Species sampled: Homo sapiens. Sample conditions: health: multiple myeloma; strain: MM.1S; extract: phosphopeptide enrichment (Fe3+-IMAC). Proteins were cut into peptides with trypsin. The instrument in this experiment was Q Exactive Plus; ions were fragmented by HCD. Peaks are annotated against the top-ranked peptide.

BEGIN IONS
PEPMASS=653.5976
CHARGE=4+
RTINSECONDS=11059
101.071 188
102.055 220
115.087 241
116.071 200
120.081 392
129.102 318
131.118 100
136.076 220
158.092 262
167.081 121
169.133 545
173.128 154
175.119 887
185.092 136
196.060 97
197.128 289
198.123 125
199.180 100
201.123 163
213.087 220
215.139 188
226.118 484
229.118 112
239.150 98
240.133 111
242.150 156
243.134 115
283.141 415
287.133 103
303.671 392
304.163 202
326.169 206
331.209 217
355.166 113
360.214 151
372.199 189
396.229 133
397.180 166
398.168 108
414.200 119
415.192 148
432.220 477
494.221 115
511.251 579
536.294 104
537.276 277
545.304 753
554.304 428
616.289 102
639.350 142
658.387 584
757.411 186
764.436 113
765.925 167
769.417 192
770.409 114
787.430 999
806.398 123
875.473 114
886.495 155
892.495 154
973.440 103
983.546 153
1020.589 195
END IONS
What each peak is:
101.071 → a1
102.055 → imm. E
158.092 → y1-NH3
169.133 → internal PV-CO
175.119 → y1
185.092 → internal DP-CO
197.128 → internal PV
198.123 → internal PQ-CO
201.123 → internal LD-CO
213.087 → internal DP
215.139 → internal EI-CO
226.118 → internal PQ
229.118 → internal LD
242.150 → internal IQ
243.134 → internal EI
283.141 → internal PQG
287.133 → y2-NH3
304.163 → y2
326.169 → internal LDP
372.199 → b3
414.200 → internal QGLD
415.192 → y3-NH3
432.220 → y3
511.251 → internal PQGLD
545.304 → y4
554.304 → b5-H3PO4
658.387 → y5
764.436 → b7-H3PO4
765.925 → b14-H3PO4 2+
769.417 → y6-H2O
770.409 → y6-NH3
787.430 → y6
806.398 → b14-NH3 2+
875.473 → y15 2+
886.495 → y7
892.495 → b8-H3PO4
973.440 → b8-NH3
983.546 → y8
1020.589 → b9-H3PO4
Interpretation: QSRIS[+79.9663]PIQKPQGLDPVEILQER
Conf.: 95%
Other contenders: -
Mods: phosphorylation on S5 | Formula: C110H188N33O38P | Calculated mass: 2610.3531 Da | Matched intensity: 71% | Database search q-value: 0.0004 | Precursor neutral mass: 2610.361 Da